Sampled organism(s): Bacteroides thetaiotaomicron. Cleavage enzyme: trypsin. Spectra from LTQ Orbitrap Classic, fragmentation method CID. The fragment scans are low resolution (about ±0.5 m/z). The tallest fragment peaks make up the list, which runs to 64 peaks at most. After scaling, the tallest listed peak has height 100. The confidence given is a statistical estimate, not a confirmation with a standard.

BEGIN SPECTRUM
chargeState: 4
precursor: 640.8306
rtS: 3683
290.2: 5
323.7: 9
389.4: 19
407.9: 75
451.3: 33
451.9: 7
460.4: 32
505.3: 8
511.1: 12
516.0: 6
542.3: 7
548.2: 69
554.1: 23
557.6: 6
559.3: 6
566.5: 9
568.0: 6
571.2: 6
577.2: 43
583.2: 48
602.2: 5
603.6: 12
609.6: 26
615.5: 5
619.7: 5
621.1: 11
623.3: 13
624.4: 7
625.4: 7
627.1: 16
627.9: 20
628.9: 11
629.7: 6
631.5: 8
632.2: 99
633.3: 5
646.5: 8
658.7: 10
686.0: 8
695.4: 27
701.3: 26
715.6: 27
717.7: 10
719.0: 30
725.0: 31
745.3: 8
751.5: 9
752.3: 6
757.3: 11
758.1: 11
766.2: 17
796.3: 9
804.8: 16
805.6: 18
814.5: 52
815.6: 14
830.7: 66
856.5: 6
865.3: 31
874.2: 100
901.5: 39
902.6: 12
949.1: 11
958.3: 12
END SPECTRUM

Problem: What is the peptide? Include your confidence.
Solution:
- YKDVKPLADATINTESPAWAVDR (confident)

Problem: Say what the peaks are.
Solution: 874.2 (b16^2+) | 407.9 (y7^2+) | 830.7 (b15^2+) | 814.5 (y7) | 583.2 (b16^3+) | 901.5 (y8) | 451.3 (y8^2+) | 460.4 (y4) | 725.0 (b20^3+) | 865.3 (b16-H2O^2+) | 719.0 (y20^3+) | 715.6 (b13^2+) | 701.3 (b19^3+) | 389.4 (y3) | 766.2 (y14^2+ or b14^2+) | 815.6 (y7 M+1) | 623.3 (y11^2+) | 958.3 (b18^2+) | 902.6 (y8 M+1) | 949.1 (b18-H2O^2+) | 717.7 (y6) | 658.7 (b12^2+) | 796.3 (b22^3+ or y7-H2O) | 323.7 (y5^2+) | 566.5 (y10^2+) | 646.5 (y5) | 686.0 (y19^3+) | 602.2 (b11^2+) | 290.2 (y2)

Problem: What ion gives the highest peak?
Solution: The signal at m/z 874.2 is annotated b16^2+: the first 16 residues (YKDVKPLADATINTES), charge 2+.

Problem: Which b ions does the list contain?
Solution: b11, b12, b13, b15, b16, b18, b19 and b20.